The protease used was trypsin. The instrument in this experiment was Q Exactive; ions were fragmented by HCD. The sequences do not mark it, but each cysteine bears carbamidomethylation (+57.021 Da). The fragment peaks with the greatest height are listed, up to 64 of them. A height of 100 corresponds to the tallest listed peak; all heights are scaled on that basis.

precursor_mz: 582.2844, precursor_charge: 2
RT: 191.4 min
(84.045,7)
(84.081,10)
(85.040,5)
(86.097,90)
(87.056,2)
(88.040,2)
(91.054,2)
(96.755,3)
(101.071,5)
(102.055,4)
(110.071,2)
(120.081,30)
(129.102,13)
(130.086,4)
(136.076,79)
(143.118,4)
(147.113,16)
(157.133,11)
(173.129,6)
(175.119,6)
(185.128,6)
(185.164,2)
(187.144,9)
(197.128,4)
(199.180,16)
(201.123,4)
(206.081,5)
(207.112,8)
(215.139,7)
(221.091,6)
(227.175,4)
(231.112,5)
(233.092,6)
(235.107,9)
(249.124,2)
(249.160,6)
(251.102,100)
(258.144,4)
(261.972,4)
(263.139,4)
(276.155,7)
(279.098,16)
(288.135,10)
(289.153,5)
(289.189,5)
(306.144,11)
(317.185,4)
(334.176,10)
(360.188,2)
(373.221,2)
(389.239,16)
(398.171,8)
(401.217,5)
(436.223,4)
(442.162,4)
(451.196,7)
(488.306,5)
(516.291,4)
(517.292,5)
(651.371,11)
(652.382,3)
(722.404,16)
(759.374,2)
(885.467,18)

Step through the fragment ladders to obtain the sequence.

With a charge of 2+, the precursor at m/z 582.2844 amounts to 1162.554 Da as a neutral molecule.

In the y series, reading runs from the C-terminus and begins at water plus a proton (19.018):
y1 147.113: +128.095 = K
y2 276.155: +129.042 = E
y3 389.239: +113.084 = L/I
y4 488.306: +99.067 = V
y5 651.371: +163.065 = Y
y6 722.404: +71.033 = A
y7 885.467: +163.063 = Y
Gap from the last y ion to MH+: 278.09 = a gap (could be D + Y, or F + M, or M + M(+15.99), in either order)

From the N-terminus, the b series, with one proton (1.007) as its origin:
b2 279.098: +278.091 = a gap (could be D + Y, or F + M, or M + M(+15.99), in either order)
b3 442.162: +163.064 = Y

From these steps alone: [gap 278.091]YAYVLEK. L stands for leucine or isoleucine, which have the same mass.

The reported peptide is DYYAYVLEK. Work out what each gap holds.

278.091 = DY (calculated 278.090)
Its calculated mass is 1162.555 Da, and the precursor gives 1162.554.

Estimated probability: 99%
Assignments: {"a2+": 251.102, "imm. L/I": 86.097, "imm. Y": 136.076, "y7+": 885.467, "y6+": 722.404, "b2+": 279.098, "y3+": 389.239, "y1+": 147.113, "y1-H2O+": 129.102, "y5+": 651.371, "imm. K-NH3": 84.081, "internal-AYV": 334.176, "internal-YA": 235.107, "internal-YA-CO": 207.112, "internal-YYA": 398.171, "imm. E-H2O": 84.045, "y2+": 276.155, "y4+": 488.306, "imm. E": 102.055, "y1-NH3+": 130.086, "y2-H2O+": 258.144, "internal-YV": 263.139, "y5-H2O++": 317.185, "b3+": 442.162, "a1+": 88.040}